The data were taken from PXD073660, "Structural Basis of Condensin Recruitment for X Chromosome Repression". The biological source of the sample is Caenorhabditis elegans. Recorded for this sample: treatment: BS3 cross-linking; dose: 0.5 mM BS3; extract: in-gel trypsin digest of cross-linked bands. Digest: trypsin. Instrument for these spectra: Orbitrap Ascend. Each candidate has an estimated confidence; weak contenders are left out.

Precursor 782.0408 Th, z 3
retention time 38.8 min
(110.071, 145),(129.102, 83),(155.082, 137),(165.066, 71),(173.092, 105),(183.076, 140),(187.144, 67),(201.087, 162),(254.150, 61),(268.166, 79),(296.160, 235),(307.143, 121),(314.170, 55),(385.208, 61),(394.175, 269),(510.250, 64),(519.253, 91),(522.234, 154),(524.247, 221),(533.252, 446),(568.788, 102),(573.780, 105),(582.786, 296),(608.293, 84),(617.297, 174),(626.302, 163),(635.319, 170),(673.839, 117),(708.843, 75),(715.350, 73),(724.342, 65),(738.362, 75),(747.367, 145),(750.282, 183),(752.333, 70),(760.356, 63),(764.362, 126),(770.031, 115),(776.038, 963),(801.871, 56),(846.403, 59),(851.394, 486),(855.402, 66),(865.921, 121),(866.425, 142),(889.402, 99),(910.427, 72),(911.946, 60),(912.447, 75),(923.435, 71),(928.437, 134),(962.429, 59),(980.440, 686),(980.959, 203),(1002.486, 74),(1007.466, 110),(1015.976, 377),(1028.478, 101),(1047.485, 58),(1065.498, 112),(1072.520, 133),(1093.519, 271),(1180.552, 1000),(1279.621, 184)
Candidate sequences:
* (+42.01)-GTIANDKGEHVSIESEIQSC(+57.02)K | 0.75
Precursor neutral mass: 2343.101 Da
Annotation:
- y10, 1180.552
- precursor-H2O+++, 776.038
- y8, 980.440
- y7, 851.394
- b10++, 533.252
- y18++, 1015.976
- b11++, 582.786
- y9, 1093.519
- y3, 394.175
- b3-H2O, 296.160
- b10-H2O++, 524.247
- y11, 1279.621
- y5, 635.319
- b12++, 626.302
- b2, 201.087
- y4, 522.234
- immonium H, 110.071
- b14++, 747.367
- y15++ isotope, 866.425
- b2-H2O, 183.076
- b9, 928.437
- y19++, 1072.520
- y6, 764.362
- y15++, 865.921
- y2, 307.143
- b13-H2O++, 673.839
- b10, 1065.498
- y18-NH3++, 1007.466
- b11-H2O++, 573.780
- a2, 173.092
- y1-H2O, 129.102
- b17++ isotope, 912.447
- b14-H2O++, 738.362
- y12++, 708.843
- y19+++, 715.350
- b9-H2O, 910.427
- y16++, 923.435
- b16++, 855.402
- b4, 385.208
- b17++, 911.946
- b16-H2O++, 846.403
- y8-H2O, 962.429
- b10-H2O, 1047.485
- y14++, 801.871
- b3, 314.170